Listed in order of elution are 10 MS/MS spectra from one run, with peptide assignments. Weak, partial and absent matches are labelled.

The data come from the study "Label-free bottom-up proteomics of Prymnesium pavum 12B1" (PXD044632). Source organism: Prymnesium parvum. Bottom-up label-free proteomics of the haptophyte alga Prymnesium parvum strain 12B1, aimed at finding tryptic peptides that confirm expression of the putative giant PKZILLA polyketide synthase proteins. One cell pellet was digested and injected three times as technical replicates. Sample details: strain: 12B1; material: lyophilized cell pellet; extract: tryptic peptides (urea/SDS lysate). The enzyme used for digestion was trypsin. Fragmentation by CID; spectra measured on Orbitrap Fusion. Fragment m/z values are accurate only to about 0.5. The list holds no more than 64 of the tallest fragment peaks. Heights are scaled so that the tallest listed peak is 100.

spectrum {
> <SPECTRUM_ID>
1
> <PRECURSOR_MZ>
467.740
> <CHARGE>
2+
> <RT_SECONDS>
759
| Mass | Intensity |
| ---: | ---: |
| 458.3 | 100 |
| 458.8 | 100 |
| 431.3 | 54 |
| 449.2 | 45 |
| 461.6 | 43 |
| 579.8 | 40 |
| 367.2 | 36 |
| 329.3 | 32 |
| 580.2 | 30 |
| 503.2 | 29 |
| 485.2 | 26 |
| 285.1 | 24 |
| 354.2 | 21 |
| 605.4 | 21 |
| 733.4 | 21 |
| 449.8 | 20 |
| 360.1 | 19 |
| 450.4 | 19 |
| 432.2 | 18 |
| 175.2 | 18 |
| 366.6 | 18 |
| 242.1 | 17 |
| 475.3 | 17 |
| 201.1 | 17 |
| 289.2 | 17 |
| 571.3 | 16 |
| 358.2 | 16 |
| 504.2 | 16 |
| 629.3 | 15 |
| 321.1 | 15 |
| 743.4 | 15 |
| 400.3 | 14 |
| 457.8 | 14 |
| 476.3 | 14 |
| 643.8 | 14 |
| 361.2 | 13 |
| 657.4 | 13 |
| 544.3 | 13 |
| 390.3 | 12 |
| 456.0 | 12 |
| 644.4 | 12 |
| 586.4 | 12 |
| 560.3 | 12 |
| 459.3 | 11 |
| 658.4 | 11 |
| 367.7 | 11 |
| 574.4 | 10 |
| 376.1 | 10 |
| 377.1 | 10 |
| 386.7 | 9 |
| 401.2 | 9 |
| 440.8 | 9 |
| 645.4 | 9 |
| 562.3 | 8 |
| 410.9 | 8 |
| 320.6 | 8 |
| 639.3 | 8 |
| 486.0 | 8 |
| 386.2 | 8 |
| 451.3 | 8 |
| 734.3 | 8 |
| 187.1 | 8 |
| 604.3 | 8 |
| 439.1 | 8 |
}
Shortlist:
- SSNTLAAGGR as its M+1 isotope (0.99)
Interpreted peaks:
- 360.1: y4
- 431.3: y5
- 544.3: y6
- 390.3: b4
- 503.2: b5
- 574.4: b6
- 485.2: b5-H2O
- 175.2: y1 or b2
- 289.2: y3 or b3
- 458.3: prec-H2O++
- 432.2: y5 isotope
- 486.0: b5-H2O isotope

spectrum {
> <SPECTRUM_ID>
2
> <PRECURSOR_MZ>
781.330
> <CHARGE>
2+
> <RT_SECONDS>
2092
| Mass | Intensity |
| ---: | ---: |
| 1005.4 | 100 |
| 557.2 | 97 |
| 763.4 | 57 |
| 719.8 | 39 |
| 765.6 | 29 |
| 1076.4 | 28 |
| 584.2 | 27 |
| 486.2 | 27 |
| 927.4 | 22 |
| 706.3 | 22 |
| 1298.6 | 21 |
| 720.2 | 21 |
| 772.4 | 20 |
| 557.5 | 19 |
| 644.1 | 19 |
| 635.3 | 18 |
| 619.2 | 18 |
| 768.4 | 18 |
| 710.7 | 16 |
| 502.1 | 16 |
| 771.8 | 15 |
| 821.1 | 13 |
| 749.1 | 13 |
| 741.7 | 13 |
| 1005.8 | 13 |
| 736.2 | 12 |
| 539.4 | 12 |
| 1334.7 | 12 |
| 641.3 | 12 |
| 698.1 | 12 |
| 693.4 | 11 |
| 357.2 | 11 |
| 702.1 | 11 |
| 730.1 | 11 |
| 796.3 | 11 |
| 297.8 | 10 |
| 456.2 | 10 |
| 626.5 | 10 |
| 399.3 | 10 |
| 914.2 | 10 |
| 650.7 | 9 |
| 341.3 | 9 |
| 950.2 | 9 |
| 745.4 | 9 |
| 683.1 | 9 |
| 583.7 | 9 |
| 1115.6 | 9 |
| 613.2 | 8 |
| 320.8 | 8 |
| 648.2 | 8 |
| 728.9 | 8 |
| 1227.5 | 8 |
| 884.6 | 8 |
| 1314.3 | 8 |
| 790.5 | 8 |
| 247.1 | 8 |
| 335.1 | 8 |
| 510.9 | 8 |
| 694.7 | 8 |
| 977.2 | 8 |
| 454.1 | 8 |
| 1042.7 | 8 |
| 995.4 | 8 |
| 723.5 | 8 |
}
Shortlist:
- GAVEEAP(ox)ADADGGAASAS (0.75)
Interpreted peaks:
- 335.1: y4
- 635.3: y8
- 706.3: y9
- 1005.4: y12
- 1076.4: y13
- 1334.7: y15
- 357.2: b4
- 486.2: b5
- 557.2: b6
- 927.4: b10
- 1042.7: b11
- 1227.5: b14
- 1298.6: b15
- 247.1: y3-NH3
- 502.1: y7-H2O
- 539.4: b6-H2O
- 723.5: b8-H2O
- 772.4: prec-H2O++

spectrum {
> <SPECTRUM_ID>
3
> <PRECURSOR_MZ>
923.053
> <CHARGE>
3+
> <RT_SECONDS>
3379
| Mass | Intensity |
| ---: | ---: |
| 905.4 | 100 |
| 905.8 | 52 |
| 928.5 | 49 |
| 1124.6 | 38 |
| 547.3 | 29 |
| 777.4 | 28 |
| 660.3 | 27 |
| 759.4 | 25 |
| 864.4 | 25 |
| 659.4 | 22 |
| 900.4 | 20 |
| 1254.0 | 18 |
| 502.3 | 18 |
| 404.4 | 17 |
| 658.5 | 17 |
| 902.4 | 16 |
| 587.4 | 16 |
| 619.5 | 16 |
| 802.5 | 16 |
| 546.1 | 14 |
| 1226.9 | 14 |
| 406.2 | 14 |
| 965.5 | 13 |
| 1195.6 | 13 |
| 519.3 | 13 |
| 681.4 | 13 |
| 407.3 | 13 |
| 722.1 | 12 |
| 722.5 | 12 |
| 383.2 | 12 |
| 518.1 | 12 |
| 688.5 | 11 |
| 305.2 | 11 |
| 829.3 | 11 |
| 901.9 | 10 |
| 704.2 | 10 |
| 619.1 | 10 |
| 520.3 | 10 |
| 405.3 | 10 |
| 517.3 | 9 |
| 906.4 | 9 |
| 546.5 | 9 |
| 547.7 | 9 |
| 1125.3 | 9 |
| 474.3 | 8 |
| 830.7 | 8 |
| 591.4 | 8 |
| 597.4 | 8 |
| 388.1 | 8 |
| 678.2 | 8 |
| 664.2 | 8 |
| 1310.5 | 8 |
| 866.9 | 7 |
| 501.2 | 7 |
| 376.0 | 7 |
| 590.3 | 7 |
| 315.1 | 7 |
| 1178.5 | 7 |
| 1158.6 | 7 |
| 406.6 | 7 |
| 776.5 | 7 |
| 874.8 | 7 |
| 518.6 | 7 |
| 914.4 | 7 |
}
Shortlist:
- LAQNEGQDGDEGEEEEAYGSANASAPK as its M+1 isotope (0.35)
- LAQN(deam)EGQDGDEGEEEEAYGSANASAPK (0.35)
- LAQ(deam)NEGQDGDEGEEEEAYGSANASAPK (0.05)
Interpreted peaks (top candidate):
- 315.1: y3
- 587.4: y6
- 658.5: y7
- 802.5: y9
- 965.5: y10
- 1310.5: b26++

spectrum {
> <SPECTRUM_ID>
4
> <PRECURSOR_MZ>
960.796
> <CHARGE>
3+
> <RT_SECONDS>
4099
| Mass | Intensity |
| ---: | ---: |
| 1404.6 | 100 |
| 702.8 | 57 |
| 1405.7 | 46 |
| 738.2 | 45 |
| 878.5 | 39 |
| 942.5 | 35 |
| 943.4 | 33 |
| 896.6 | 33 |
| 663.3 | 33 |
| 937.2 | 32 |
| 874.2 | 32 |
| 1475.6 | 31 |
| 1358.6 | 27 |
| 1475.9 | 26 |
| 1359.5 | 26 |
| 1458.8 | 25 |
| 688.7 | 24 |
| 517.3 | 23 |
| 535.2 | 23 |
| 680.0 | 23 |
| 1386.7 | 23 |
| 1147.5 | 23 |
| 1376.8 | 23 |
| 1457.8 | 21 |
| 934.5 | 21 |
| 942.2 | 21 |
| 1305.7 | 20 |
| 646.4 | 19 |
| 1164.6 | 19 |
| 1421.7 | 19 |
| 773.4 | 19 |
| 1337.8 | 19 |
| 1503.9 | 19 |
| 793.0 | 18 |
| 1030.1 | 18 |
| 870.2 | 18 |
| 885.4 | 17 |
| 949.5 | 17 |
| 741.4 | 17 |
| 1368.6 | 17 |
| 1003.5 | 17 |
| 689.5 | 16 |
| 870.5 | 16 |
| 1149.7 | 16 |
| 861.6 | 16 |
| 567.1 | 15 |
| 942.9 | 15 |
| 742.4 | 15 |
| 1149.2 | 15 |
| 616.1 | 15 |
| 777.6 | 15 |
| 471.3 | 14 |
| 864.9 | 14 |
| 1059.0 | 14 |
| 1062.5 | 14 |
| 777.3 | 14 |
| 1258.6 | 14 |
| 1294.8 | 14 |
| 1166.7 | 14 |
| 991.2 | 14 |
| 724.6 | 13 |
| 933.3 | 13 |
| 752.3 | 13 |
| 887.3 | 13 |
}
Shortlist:
- AAATSGTAAATSTAATAVPSAEAATNGASTAEK as its M+1 isotope (0.90)
Interpreted peaks:
- 535.2: y5
- 663.3: y7
- 777.6: y8
- 878.5: y9
- 949.5: y10
- 1149.7: y12
- 1404.6: y15
- 702.8: y15++
- 1503.9: y16
- 752.3: y16++
- 874.2: y19++
- 773.4: b10
- 1062.5: b13
- 1305.7: b16
- 1376.8: b17
- 688.7: b17++
- 1475.6: b18
- 738.2: b18++
- 517.3: y5-H2O
- 646.4: y7-NH3
- 1386.7: y15-H2O
- 680.0: b17-H2O++
- 1003.5: y22++ or y11-NH3
- 1405.7: y15 isotope

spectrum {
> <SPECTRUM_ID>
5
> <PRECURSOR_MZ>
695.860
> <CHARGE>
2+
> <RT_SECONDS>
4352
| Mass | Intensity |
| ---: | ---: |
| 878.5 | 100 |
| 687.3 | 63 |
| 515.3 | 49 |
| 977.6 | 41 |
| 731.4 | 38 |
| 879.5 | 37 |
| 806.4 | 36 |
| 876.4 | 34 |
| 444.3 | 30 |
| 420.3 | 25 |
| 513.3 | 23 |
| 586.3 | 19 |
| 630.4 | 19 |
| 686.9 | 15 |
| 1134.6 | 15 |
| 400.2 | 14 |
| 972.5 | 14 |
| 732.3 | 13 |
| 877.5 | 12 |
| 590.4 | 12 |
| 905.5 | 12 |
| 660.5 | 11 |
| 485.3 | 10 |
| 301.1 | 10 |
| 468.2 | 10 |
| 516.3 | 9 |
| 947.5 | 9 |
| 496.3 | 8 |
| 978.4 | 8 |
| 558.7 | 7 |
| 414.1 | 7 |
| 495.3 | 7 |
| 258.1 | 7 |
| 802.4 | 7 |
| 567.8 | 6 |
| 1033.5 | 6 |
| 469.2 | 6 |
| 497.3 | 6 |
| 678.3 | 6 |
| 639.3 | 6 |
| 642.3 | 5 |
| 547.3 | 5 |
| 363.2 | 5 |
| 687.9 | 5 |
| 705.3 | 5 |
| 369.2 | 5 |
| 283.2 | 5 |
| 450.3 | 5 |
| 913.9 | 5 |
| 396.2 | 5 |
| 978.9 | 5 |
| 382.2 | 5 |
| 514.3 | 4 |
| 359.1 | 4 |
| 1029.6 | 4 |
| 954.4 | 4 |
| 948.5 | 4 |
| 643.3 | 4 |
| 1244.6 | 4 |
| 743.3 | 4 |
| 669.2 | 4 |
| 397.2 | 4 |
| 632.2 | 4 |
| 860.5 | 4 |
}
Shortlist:
- LN(deam)GQVFTDAPTVK (0.98)
Interpreted peaks:
- 444.3: y4
- 515.3: y5
- 630.4: y6
- 731.4: y7
- 878.5: y8
- 977.6: y9
- 639.3: y12++
- 414.1: b4
- 513.3: b5
- 660.5: b6
- 876.4: b8
- 947.5: b9
- 1244.6: b12
- 860.5: y8-H2O
- 396.2: b4-H2O
- 495.3: b5-H2O
- 496.3: b5-NH3
- 642.3: b6-H2O
- 743.3: b7-H2O
- 485.3: a5
- 687.3: prec-H2O++
- 514.3: b5 isotope
- 516.3: y5 isotope
- 732.3: y7 isotope
- 877.5: b8 isotope
- 879.5: y8 isotope
- 948.5: b9 isotope
- 978.4: y9 isotope

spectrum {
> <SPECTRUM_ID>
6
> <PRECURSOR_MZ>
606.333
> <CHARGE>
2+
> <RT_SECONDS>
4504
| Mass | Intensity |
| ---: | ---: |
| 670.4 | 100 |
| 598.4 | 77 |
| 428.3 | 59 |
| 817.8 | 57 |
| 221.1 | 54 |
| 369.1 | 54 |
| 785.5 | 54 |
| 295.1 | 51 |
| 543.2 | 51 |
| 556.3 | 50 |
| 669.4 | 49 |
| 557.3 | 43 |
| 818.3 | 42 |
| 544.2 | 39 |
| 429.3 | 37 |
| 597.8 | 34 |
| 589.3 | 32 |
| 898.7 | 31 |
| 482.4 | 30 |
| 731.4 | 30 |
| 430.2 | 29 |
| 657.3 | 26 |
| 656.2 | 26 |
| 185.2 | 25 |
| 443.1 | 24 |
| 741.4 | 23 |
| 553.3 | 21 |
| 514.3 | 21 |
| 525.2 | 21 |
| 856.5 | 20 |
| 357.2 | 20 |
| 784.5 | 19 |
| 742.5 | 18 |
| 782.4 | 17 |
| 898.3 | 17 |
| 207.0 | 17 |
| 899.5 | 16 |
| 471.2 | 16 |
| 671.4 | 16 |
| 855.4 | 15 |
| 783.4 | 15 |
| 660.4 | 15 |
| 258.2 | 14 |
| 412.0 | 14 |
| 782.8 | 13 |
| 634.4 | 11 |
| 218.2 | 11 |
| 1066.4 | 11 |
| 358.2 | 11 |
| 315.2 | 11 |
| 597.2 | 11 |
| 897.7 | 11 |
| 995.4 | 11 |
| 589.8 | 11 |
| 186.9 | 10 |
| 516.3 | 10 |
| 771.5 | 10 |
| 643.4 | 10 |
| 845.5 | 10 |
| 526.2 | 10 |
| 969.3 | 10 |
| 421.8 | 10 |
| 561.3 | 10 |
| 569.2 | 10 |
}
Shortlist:
- N(deam)AGADIIQPIAK (0.90)
Interpreted peaks:
- 218.2: y2
- 428.3: y4
- 556.3: y5
- 669.4: y6
- 782.4: y7
- 186.9: b2
- 315.2: b4
- 430.2: b5
- 543.2: b6
- 656.2: b7
- 784.5: b8
- 525.2: b6-H2O
- 597.2: prec-H2O++

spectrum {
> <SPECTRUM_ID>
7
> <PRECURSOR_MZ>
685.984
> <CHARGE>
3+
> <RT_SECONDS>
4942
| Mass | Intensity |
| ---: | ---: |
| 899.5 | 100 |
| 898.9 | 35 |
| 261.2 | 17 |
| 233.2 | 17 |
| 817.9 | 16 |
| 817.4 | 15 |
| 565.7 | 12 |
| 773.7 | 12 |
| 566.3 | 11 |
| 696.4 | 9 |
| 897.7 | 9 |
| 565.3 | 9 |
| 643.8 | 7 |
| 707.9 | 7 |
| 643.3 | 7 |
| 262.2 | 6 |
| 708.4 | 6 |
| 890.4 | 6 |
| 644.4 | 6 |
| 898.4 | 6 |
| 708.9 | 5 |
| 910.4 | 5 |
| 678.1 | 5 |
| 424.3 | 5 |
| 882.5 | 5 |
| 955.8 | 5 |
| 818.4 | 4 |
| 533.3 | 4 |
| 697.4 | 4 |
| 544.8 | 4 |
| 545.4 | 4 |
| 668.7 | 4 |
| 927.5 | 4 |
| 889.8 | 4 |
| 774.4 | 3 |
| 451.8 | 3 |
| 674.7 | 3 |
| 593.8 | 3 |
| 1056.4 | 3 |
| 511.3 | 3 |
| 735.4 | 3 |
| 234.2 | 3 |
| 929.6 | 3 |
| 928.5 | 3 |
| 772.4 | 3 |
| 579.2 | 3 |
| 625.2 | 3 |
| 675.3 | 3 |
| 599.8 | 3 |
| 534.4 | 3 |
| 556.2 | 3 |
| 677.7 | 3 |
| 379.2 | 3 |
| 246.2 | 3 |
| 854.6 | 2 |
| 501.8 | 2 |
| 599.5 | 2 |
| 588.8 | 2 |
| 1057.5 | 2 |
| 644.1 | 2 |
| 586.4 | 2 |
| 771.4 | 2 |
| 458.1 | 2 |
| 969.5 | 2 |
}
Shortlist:
- FLYSMEGVN(deam)HAAAMTGEVK (0.85)
Interpreted peaks:
- 246.2: y2
- 533.3: y5
- 735.4: y7
- 565.7: y11++
- 643.3: y13++
- 707.9: y14++
- 773.7: y15++
- 817.4: y16++
- 898.9: y17++
- 261.2: b2
- 424.3: b3
- 511.3: b4
- 771.4: b6
- 927.5: b8
- 233.2: a2
- 899.5: a8

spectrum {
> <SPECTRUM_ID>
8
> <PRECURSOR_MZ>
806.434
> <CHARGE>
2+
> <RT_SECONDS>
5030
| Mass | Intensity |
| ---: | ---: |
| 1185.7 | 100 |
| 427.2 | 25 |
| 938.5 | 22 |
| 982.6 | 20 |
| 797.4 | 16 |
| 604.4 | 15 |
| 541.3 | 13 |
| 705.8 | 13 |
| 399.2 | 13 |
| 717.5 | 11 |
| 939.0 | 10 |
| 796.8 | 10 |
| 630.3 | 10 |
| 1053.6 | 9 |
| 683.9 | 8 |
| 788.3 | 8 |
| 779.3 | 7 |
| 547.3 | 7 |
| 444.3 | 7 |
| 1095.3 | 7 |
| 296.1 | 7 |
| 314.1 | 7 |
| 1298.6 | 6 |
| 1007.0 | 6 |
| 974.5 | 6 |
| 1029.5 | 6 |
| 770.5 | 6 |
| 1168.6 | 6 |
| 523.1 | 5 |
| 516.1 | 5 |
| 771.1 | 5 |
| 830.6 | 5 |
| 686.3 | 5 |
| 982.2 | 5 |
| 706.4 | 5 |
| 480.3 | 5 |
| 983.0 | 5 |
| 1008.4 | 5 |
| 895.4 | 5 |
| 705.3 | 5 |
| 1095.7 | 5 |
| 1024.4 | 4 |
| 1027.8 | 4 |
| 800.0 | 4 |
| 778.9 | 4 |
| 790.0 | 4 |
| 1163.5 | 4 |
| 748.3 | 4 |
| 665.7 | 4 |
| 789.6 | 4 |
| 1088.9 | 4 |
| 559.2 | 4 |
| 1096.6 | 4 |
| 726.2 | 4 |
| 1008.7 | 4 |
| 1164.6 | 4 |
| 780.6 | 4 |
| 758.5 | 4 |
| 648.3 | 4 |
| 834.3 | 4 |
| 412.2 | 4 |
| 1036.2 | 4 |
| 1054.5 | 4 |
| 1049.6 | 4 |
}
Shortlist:
- PSELPNGSIIGTASLR (0.99)
Interpreted peaks:
- 547.3: y5
- 604.4: y6
- 717.5: y7
- 830.6: y8
- 974.5: y10
- 1185.7: y12
- 314.1: b3
- 427.2: b4
- 895.4: b9
- 1008.7: b10
- 1168.6: y12-NH3
- 296.1: b3-H2O
- 399.2: a4
- 705.8: y14-H2O++ or y14-NH3++
- 797.4: prec-H2O++

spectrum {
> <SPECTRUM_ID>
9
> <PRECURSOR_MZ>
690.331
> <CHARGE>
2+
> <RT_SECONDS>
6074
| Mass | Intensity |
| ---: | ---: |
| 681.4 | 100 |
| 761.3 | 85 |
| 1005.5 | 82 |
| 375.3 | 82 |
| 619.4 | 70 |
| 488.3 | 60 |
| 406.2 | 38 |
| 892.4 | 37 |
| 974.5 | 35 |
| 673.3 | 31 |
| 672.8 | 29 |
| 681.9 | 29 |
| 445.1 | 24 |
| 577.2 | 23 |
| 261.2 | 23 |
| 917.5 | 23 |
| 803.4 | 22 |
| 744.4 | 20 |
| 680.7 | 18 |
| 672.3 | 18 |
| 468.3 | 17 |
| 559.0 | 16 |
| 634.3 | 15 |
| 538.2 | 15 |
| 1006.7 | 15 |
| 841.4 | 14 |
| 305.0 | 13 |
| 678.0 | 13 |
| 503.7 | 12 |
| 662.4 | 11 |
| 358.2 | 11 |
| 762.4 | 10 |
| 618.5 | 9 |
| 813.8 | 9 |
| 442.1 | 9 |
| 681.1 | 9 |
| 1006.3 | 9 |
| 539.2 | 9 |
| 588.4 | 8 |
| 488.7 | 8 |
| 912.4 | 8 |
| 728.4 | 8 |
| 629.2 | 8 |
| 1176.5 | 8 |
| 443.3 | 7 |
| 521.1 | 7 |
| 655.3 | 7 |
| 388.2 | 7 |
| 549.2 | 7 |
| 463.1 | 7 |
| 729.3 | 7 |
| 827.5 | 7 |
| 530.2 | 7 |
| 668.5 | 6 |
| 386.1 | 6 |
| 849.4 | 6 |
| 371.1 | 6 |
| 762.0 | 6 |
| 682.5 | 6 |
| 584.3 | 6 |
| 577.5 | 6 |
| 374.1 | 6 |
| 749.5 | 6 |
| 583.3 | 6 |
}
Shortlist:
- (fo)-FETGNLAMINGGK (0.90)
Interpreted peaks:
- 261.2: y3
- 375.3: y4
- 488.3: y5
- 619.4: y6
- 803.4: y8
- 917.5: y9
- 974.5: y10
- 305.0: b2
- 406.2: b3
- 463.1: b4
- 577.2: b5
- 761.3: b7
- 892.4: b8
- 1005.5: b9
- 1176.5: b11
- 358.2: y4-NH3
- 388.2: b3-H2O
- 445.1: b4-H2O
- 672.3: b6-H2O
- 744.4: b7-NH3
- 549.2: a5
- 673.3: y7-NH3 or b6-NH3
- 681.4: prec-H2O++
- 1006.3: b9 isotope

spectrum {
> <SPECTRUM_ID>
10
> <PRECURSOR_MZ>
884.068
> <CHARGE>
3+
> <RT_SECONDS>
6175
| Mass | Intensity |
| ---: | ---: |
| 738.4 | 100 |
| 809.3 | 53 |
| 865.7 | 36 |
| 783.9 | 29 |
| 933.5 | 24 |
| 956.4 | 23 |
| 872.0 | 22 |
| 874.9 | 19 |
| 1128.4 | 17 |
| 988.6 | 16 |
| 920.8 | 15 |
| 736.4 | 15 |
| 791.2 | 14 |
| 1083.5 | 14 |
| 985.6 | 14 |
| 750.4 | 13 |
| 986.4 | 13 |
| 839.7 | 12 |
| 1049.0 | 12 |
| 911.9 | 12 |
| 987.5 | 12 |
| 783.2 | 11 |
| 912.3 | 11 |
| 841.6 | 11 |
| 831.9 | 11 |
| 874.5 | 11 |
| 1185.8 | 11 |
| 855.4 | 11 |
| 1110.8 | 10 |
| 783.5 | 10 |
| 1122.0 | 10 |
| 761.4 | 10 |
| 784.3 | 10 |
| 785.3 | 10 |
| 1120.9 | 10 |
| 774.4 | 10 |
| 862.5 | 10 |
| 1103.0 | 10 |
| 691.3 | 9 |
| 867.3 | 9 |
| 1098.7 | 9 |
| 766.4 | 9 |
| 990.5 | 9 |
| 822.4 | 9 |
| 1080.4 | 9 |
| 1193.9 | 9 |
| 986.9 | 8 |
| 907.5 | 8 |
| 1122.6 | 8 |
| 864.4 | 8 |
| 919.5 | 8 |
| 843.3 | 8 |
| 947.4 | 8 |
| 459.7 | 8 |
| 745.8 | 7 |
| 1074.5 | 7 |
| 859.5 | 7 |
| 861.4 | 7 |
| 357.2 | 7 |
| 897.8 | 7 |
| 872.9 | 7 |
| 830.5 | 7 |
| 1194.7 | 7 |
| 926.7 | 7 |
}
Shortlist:
- FLFTSSTAC(cam)LGPVADDSAAPDDYTK as its M+1 isotope (0.90)
Interpreted peaks:
- 738.4: y6
- 809.3: y7
- 761.4: y15++
- 897.8: y17++
- 933.5: y18++
- 855.4: b8
- 1128.4: b10
- 691.3: b13++
- 920.8: b18++
- 956.4: b19++
- 766.4: b7-H2O
- 947.4: b19-H2O++